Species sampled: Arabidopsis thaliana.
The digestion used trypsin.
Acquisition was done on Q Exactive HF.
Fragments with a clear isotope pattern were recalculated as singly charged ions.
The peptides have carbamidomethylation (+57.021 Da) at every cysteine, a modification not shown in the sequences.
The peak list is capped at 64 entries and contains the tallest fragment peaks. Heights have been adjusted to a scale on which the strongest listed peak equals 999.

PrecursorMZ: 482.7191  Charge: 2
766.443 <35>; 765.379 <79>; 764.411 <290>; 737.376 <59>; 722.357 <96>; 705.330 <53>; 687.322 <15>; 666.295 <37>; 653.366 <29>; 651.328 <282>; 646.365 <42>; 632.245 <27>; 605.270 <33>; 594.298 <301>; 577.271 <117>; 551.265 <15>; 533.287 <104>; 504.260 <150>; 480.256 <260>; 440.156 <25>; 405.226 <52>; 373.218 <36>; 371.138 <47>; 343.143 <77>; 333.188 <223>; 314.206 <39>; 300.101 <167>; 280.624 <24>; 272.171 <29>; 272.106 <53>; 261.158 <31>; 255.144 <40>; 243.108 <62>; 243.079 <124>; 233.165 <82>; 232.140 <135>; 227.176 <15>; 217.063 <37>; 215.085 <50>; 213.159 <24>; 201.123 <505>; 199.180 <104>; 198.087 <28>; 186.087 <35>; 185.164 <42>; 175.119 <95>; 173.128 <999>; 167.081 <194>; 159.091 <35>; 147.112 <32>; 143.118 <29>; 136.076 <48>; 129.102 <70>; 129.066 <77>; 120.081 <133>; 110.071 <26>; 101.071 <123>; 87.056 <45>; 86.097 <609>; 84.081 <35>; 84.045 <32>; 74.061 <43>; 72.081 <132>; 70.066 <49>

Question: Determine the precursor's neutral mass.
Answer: 963.424 Da, calculated as (m/z − 1.00728) × 2.

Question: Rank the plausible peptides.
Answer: [-17.0265]-QMGANFTGR (near certain)

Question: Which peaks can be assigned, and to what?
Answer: imm. T = 74.061, a1 = 84.045, imm. N = 87.056, imm. Q = 101.071, imm. F = 120.081, y1 = 175.119, a2 = 215.085, y2 = 232.140, b2 = 243.079, int. GAN = 243.108, a3 = 272.106, b3 = 300.101, y3 = 333.188, a4 = 343.143, b4 = 371.138, y4 = 480.256, y5-NH3 = 577.271, y5 = 594.298, b6 = 632.245, y7-NH3 = 705.330, y7 = 722.357

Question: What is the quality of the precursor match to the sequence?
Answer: The m/z calculates to 482.7189, so the error is +0.4 ppm.

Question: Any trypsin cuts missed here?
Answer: None.

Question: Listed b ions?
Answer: b2, b3, b4 and b6.